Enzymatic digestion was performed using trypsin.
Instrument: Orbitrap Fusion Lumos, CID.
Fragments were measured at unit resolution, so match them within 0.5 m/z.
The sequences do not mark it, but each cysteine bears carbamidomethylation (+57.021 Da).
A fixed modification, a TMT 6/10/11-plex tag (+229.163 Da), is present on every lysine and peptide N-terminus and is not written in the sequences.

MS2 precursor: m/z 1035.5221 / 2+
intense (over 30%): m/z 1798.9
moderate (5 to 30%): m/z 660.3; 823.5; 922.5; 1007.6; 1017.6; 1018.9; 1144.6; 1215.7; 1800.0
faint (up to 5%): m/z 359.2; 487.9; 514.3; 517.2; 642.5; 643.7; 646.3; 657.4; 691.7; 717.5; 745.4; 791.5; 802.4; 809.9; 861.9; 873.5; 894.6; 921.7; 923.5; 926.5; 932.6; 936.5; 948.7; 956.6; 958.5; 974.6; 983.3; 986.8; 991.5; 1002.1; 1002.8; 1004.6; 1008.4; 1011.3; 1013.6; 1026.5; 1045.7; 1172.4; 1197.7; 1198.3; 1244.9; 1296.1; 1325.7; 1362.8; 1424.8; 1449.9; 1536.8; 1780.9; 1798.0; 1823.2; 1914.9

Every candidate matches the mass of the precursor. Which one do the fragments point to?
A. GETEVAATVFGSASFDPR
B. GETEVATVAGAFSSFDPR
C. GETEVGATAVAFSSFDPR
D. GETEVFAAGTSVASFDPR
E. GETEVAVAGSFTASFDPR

GETEVGATAVAFSSFDPR (C). Ion matches (b and y): 9 for A, 13 for B, 17 for C, 9 for D and 10 for E.

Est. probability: 99%
Annotation: b4 (646.3); b5 (745.4); b7 (873.5); y8 (926.5); b8 (974.6); y9-H2O (1007.6); y9-H2O isotope (1008.4); a9 (1017.6); prec-H2O^2 (1026.5); b9 (1045.7); b10 (1144.6); b11 (1215.7); y13 (1325.7); b12 (1362.8); b16-H2O (1780.9); b16 (1798.9); b16 isotope (1800.0)